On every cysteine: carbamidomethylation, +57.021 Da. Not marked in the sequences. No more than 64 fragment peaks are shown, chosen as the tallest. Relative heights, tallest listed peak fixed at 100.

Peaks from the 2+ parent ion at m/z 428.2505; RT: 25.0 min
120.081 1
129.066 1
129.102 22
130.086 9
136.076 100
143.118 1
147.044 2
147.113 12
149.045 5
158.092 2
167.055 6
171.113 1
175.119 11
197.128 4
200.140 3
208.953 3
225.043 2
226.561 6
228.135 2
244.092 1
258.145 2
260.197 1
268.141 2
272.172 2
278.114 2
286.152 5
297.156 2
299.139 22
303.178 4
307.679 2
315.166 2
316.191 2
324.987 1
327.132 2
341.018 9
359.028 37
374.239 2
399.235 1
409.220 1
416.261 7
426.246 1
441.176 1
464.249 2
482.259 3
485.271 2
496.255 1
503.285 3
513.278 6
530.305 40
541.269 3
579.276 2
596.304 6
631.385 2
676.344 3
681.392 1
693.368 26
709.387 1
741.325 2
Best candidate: (pyro)-QLKENIK
Match probability: 85%
Lower-ranked matches: n/a
Precursor error: +0.3 ppm | Residues whose order the peaks leave open: Q1-L2
Ions assigned: y1-H2O 129.102; y1-NH3 130.086; y1 147.113; a2 197.128; y2 260.197; y5-NH3(2+) 307.679; y5(2+) 316.191; y3 374.239; b4-H2O 464.249; b4 482.259; y4-H2O 485.271; y4 503.285; b5-NH3 579.276; b5 596.304; y5 631.385; a6 681.392; b6 709.387

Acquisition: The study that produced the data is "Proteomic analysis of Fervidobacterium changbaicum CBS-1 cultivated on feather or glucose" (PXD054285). Sample: Fervidobacterium changbaicum. Sample conditions: strain: CBS-1; genome: CP026721. The proteins were cleaved with trypsin. MS/MS acquired on Orbitrap Exploris 480.